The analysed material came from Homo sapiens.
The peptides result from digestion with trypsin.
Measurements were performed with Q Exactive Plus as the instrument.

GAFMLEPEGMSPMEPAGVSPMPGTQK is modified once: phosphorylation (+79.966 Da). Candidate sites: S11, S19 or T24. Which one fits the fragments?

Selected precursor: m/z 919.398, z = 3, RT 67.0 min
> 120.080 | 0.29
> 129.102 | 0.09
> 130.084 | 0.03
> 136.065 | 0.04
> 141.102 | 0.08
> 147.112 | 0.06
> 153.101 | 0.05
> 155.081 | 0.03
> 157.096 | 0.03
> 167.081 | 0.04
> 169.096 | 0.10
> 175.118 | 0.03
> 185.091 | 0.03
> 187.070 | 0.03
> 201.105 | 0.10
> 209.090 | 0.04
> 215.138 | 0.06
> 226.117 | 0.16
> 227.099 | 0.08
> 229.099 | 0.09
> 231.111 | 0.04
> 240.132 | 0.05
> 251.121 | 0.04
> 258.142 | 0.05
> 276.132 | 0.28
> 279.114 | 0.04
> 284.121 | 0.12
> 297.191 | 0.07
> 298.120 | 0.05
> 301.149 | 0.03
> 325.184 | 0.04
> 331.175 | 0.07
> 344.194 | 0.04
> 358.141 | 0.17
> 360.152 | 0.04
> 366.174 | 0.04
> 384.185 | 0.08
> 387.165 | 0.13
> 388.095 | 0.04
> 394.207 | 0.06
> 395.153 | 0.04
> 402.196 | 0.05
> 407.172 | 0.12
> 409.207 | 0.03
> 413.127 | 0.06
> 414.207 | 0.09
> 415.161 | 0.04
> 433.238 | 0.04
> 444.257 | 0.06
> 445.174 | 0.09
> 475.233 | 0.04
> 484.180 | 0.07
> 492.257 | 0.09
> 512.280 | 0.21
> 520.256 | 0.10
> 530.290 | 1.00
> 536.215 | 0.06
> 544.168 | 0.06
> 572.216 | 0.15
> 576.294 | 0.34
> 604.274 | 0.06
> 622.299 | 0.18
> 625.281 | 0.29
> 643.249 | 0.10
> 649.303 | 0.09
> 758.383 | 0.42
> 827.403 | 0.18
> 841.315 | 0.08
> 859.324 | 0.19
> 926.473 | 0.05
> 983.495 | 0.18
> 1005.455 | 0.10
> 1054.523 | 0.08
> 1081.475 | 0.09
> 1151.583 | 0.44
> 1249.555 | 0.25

It is S19, and not T24, that fits y4 at 433.238, y5 at 530.290 and y7 at 758.383. The evidence from y12²⁺ at 625.281, y10 at 1081.475 and y12 at 1249.555 fits S19 and not S11. Modification site S19, peptide GAFMLEPEGMSPMEPAGVS(+79.97)PMPGTQK.

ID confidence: very high, 99%
Ions assigned:
* 120.080 = imm(F)
* 129.102 = y1-H2O
* 130.084 = y1-NH3
* 141.102 = int PA-CO
* 147.112 = y1
* 155.081 = int PG
* 157.096 = int GV
* 167.081 = int SP-H2O
* 169.096 = int PA
* 185.091 = int SP
* 187.070 = int EG
* 201.105 = int PM-CO
* 209.090 = int EP-H2O
* 226.117 = int PAG
* 227.099 = int EP
* 229.099 = int PM
* 251.121 = int FM-CO
* 258.142 = y2-NH3
* 276.132 = b3
* 279.114 = int FM
* 284.121 = int PEG
* 325.184 = int PAGV
* 358.141 = int PME
* 384.185 = int PGTQ
* 387.165 = int MPGT
* 407.172 = b4
* 414.207 = y8-H3PO4²⁺
* 415.161 = int PEGM
* 433.238 = y4
* 445.174 = int SPME
* 492.257 = a5
* 512.280 = y5-H2O
* 520.256 = b5
* 530.290 = y5
* 576.294 = y12-H3PO4²⁺
* 625.281 = y12²⁺
* 649.303 = b6
* 758.383 = y7
* 827.403 = y8-H3PO4
* 926.473 = y9-H3PO4
* 983.495 = y10-H3PO4
* 1005.455 = y20-H3PO4²⁺
* 1054.523 = y11-H3PO4
* 1081.475 = y10
* 1151.583 = y12-H3PO4
* 1249.555 = y12